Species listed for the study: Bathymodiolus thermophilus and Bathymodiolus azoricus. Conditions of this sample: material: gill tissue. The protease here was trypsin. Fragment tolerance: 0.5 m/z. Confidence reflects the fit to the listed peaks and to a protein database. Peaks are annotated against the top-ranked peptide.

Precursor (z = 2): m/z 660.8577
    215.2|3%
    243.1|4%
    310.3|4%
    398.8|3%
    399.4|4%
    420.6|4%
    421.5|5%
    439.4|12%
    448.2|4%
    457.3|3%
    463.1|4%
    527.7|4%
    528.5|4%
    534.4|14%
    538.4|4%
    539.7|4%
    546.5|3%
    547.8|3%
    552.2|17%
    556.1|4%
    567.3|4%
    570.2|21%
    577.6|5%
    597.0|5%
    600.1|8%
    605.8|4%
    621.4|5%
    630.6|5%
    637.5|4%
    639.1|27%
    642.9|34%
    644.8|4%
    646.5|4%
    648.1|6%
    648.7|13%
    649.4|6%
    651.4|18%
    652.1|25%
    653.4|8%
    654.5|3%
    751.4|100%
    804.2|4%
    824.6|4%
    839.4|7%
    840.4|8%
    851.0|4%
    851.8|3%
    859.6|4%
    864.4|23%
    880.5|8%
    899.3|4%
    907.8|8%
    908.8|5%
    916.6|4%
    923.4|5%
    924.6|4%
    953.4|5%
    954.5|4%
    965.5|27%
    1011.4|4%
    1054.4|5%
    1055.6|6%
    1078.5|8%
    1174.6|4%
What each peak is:
- 567.3: y4
- 751.4: y6
- 864.4: y7
- 965.5: y8
- 1078.5: y9
- 243.1: b2
- 457.3: b4
- 570.2: b5
- 552.2: b5-H2O
- 215.2: a2
- 652.1: prec-H2O++
Top hit: ELLTLSPEQYK (0.99)
Monoisotopic mass: 1319.6973 Da
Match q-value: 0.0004
Neutral mass: 1319.701 Da